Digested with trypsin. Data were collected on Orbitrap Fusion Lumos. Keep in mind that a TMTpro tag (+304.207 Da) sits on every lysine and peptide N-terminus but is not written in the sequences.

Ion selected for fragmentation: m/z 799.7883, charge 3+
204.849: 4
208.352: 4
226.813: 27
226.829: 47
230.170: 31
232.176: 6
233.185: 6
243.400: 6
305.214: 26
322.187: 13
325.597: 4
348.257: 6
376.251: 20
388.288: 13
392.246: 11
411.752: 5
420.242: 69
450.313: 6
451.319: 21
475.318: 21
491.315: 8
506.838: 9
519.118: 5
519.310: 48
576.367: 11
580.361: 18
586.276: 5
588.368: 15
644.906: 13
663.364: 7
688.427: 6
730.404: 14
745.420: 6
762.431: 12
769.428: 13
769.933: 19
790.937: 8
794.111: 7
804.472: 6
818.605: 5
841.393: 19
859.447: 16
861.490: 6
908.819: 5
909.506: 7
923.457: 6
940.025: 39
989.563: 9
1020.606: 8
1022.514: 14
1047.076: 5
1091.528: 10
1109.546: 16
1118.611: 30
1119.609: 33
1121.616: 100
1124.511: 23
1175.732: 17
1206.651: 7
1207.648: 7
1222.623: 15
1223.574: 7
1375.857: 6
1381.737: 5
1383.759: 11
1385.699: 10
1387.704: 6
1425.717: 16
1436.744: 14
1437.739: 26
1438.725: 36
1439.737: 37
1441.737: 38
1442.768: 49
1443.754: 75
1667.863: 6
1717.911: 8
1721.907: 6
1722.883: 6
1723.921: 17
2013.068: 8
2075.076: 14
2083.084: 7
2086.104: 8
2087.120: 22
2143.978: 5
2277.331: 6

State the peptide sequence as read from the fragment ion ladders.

The precursor at m/z 799.7883 with charge 3+ has a neutral mass of 2396.343 Da.

y ions: C-terminus first, starting mass water plus a proton (19.018):
y1 451.319: +432.301 = K(+304.21)
y2 580.361: +129.042 = E
y4 1175.732: +595.371 = a gap consistent with K(+304.21) + Y
y6 1375.857: +200.125 = a gap consistent with L/I + S, or T + V
The whole peptide (MH+) lies 1021.49 above the last y ion, matching unidentified residues

Starting from a proton (1.007), the b series reads from the N-terminus:
b1 420.242: +419.235 = D with the terminal +304.21
b2 519.310: +99.068 = V
b4 730.404: +211.094 = a gap consistent with N + P
b5 859.447: +129.043 = E
b6 1022.514: +163.067 = Y
b7 1109.546: +87.032 = S
b8 1222.623: +113.077 = L/I
b9 1385.699: +163.076 = Y
From the final b ion to the whole peptide (MH+ minus water): 993.64 = unidentified residues

b 1385.699 plus y 580.361 differs from the neutral mass plus two protons by 432.30 = K(+304.21)

These steps get as far as DV[211.094 Da]EYSLYKEK, leaving the gaps open. L = Leu or Ile.

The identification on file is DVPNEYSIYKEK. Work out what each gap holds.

Gap 211.094 -> PN (211.096)
The whole peptide comes to 2396.341 Da, against 2396.343 measured.

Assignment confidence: 0.99
Peaks accounted for:
* 451.32 = y1
* 580.36 = y2
* 506.84 = y3(2+)
* 1175.73 = y4
* 588.37 = y4(2+)
* 644.91 = y5(2+)
* 1375.86 = y6
* 688.43 = y6(2+)
* 940.03 = y10(2+)
* 989.56 = y11(2+)
* 420.24 = b1
* 519.31 = b2
* 730.40 = b4
* 859.45 = b5
* 1022.51 = b6
* 1109.55 = b7
* 1222.62 = b8
* 1385.70 = b9
* 909.51 = b10(2+)
* 1091.53 = b7-18
* 392.25 = a1
* 491.32 = a2
* 794.11 = p-17(3+)
* 305.21 = intact tag